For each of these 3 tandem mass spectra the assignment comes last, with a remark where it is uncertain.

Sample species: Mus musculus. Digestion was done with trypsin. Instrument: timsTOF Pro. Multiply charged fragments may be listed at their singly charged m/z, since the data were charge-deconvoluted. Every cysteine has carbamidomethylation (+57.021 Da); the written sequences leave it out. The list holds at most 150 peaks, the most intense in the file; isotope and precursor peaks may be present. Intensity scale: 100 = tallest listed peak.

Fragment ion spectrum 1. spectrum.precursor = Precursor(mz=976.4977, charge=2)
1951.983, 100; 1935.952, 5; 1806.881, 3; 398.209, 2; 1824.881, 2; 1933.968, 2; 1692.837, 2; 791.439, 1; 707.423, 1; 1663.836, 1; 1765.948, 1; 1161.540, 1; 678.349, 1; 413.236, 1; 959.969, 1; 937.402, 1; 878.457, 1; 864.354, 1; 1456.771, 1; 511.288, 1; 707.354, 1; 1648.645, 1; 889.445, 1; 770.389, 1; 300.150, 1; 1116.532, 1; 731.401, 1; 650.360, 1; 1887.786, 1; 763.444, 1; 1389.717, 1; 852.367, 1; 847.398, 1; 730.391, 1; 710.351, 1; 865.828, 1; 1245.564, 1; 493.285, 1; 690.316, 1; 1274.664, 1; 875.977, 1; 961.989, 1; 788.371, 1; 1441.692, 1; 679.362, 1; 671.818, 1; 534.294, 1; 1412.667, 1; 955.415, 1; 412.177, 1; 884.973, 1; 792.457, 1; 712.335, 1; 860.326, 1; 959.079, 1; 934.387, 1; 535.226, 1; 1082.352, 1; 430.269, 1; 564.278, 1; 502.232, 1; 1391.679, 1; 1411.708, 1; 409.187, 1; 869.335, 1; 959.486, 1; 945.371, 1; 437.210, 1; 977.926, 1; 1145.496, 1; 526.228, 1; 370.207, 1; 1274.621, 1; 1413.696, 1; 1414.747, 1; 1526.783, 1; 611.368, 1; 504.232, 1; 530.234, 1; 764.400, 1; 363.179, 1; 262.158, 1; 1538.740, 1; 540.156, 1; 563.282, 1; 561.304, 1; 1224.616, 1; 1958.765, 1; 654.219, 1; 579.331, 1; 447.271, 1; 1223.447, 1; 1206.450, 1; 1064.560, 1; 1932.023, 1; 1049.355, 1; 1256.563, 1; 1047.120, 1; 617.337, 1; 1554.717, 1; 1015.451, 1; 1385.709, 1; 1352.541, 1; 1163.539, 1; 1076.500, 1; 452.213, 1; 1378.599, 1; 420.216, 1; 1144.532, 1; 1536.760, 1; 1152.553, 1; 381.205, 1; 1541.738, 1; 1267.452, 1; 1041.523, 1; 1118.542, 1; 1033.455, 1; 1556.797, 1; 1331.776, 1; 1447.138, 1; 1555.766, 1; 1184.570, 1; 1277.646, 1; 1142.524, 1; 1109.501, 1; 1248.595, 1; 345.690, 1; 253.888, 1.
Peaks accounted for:
  1951.983 precursor
  398.209 y3
  791.439 b7
  707.423 y6
  1765.948 y15
  1161.540 y10
  678.349 b6
  413.236 b4
  878.457 b8
  511.288 y4
  770.389 y13 2+
  300.150 b3
  1116.532 b10
  650.360 a6
  763.444 a7
  1245.564 b11
  493.285 y4-H2O
  1441.692 b13
  671.818 b12 2+
  712.335 b13-H2O 2+
  1411.708 y12
  1274.621 y11
  1413.696 a13
  1144.532 y10-NH3
  1536.760 b14-H2O
Best candidate: GELIQHISSEEPVLHNK with a sodium ion in place of a proton (+21.982 Da); the site is not settled
Confidence: 40%

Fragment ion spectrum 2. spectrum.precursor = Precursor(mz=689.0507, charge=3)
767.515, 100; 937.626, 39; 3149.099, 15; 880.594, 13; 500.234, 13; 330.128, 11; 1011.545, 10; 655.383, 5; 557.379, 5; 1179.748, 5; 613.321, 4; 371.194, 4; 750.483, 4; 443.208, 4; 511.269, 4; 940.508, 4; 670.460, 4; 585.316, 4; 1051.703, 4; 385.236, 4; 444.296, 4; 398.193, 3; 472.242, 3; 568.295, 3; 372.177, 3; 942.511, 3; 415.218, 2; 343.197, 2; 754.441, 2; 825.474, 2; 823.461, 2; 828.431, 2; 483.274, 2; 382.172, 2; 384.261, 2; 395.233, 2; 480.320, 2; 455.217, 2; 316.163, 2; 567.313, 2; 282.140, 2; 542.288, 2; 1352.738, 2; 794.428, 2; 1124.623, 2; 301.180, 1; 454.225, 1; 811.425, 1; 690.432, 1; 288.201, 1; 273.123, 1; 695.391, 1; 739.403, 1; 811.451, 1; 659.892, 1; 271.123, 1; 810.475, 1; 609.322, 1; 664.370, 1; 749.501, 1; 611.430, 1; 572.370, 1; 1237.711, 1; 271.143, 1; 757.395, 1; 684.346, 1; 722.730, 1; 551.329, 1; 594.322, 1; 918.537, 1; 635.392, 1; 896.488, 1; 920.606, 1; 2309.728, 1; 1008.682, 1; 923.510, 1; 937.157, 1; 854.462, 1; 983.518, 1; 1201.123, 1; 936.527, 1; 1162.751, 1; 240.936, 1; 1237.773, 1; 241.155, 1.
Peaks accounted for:
  1011.545 y10
  940.508 y9
  585.316 b5
  472.242 b4
  568.295 b5-NH3
  343.197 b3
  455.217 b4-NH3
  567.313 b5-H2O
  1352.738 y13
  1124.623 y11
  454.225 b4-H2O
  811.425 b7-NH3
  1237.711 y12
  923.510 b8-H2O
Best candidate: KVN[Deamidated]EIKDILAQSPAAEPLK
Confidence: 85%
Backbone bonds with an ion: 8 of 18 | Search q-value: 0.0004

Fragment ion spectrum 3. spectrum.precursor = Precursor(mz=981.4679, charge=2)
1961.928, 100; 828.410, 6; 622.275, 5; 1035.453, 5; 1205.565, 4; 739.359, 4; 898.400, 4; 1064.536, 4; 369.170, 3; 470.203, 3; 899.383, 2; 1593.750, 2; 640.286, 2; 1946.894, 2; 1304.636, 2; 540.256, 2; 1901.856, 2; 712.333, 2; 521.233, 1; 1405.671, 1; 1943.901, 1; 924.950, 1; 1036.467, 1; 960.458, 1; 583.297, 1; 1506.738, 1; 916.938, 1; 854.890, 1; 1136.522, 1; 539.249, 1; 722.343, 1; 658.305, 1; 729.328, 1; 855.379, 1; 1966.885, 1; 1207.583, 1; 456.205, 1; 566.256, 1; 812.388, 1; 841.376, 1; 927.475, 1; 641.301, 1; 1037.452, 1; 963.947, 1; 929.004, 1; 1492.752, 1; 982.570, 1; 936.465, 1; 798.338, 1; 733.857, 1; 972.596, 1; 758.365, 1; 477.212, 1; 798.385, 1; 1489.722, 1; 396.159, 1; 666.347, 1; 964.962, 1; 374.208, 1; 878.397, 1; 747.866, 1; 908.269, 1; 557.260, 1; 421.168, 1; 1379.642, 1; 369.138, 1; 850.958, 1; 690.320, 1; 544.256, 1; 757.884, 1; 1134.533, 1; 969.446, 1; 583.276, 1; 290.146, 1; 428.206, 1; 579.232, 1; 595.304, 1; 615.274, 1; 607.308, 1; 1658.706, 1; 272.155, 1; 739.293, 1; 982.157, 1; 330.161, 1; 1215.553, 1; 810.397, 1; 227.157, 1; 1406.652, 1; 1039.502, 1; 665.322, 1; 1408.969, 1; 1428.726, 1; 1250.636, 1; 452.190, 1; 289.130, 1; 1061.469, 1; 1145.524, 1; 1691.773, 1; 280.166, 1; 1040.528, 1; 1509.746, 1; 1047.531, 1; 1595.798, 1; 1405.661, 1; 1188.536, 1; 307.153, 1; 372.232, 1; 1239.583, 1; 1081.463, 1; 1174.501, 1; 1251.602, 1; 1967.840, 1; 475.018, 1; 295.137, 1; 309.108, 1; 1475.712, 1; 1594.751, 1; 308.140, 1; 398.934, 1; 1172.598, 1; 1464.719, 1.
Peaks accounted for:
  1961.928 precursor
  828.410 b8
  1035.453 y8
  1205.565 y10
  739.359 b7-H2O
  898.400 y7
  1064.536 b10
  369.170 b3
  470.203 y3
  1593.750 y14
  640.286 b6-H2O
  1304.636 y11
  712.333 y5
  1405.671 y12
  583.297 y4
  1506.738 y13
  854.890 y15 2+
  539.249 b5-H2O
  658.305 b6
  456.205 b4
  566.256 y4-NH3
  841.376 y6
  927.475 b9
  1492.752 b14
  1489.722 y13-NH3
  557.260 b5
  1379.642 b13
  690.320 b13 2+
  1134.533 y9
  810.397 b8-H2O
  1691.773 y15-NH3
  1047.531 b10-NH3
  1188.536 y10-NH3
  1475.712 b14-NH3
  1594.751 y14 13C
Best candidate: [Delta:H(2)C(2)]-NLDSTTVAVHGEEIYCK
Confidence: 85%
Backbone bonds with an ion: 13 of 16 | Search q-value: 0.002